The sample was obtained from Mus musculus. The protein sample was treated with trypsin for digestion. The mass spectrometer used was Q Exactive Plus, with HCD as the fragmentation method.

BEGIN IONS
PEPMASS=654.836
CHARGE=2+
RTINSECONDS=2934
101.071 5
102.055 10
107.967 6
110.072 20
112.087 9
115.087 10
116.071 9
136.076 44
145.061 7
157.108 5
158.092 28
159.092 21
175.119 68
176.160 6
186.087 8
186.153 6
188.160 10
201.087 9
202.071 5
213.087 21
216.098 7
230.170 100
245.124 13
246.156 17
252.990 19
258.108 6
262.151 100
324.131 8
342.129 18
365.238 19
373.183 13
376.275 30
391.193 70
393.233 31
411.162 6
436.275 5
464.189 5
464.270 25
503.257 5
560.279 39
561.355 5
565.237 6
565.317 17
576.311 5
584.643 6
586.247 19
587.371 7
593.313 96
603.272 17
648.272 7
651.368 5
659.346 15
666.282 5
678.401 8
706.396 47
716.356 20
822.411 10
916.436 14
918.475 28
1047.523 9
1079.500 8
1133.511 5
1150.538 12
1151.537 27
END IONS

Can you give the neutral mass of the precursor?
The value is 1307.657 Da, the product of (m/z − 1.00728) and 2.

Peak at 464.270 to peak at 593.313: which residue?
Peak-to-peak difference 129.043; matches glutamate (E), residue mass 129.043.

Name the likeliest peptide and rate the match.
[TMT6plex]-YAEIPDESR (99%)

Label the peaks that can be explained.
y2 (262.15), cleaved tag (230.17), b3 (593.31), y3 (391.19), y1 (175.12), b4 (706.40), Imm-Y (136.08), b1 (393.23), b6 (918.48), y1-17 (158.09), b2 (464.27), int. PD (213.09), y6 (716.36), a1 (365.24), y5-17 (586.25), int. PDE (342.13), a3 (565.32), y5 (603.27), y8 (916.44), y3-18 (373.18), y2-17 (245.12), Imm-E (102.06), b7 (1047.52), int. AE (201.09), Imm-R-17 (112.09), a4 (678.40), a2 (436.28), y1-18 (157.11)

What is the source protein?
Dedicator of cytokinesis protein 11 (Dock11, A2AF47), residues 1013 to 1021.

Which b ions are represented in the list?
b1, b2, b3, b4, b6 and b7.

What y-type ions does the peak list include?
y1, y2, y3, y5, y6 and y8.

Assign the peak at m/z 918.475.
The peak at m/z 918.475 belongs to b6, i.e. the first 6 residues (YAEIPD), charge 1+.